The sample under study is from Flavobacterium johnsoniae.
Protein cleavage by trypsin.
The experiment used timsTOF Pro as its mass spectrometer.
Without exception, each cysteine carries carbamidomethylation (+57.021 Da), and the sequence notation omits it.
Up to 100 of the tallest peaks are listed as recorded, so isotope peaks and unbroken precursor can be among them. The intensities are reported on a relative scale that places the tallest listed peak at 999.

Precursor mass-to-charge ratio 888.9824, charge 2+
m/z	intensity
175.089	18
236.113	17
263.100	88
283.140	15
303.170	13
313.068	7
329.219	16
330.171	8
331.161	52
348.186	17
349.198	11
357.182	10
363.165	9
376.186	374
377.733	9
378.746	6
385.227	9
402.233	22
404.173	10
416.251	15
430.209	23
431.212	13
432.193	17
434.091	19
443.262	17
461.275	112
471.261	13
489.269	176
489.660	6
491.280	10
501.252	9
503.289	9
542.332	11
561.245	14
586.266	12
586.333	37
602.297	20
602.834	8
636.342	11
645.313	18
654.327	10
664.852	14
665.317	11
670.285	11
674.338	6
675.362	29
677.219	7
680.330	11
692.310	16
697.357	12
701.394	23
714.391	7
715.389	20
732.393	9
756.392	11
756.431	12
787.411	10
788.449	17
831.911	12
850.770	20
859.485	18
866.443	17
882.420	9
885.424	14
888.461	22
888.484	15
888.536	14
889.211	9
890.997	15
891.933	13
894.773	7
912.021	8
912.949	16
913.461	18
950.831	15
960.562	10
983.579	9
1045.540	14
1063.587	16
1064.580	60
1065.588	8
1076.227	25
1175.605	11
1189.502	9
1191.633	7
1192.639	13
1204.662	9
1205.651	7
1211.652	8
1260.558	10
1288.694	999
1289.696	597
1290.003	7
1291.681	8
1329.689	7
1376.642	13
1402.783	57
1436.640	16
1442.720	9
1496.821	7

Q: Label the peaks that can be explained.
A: 263.100 = b2; 283.140 = internal PQG; 348.186 = a3; 376.186 = b3; 402.233 = y4; 430.209 = internal PQGF; 431.212 = internal PQGF 13C; 461.275 = a4; 471.261 = b4-H2O; 489.269 = b4; 503.289 = y5; 586.333 = b5; 602.297 = internal PQGFAT; 636.342 = y13-NH3++; 697.357 = b6-NH3; 701.394 = y14++; 714.391 = b6; 788.449 = y8; 859.485 = y9; 1063.587 = y11; 1191.633 = y12; 1288.694 = y13; 1289.696 = y13 13C; 1496.821 = y15-H2O

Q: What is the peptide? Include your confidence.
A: N(+0.98)FLIPQGFATLATPSAK (highly likely)

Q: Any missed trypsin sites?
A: Missed sites: 0.

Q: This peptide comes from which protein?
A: Large ribosomal subunit protein bL9 (rplI, A5FE75), residues 28 to 44.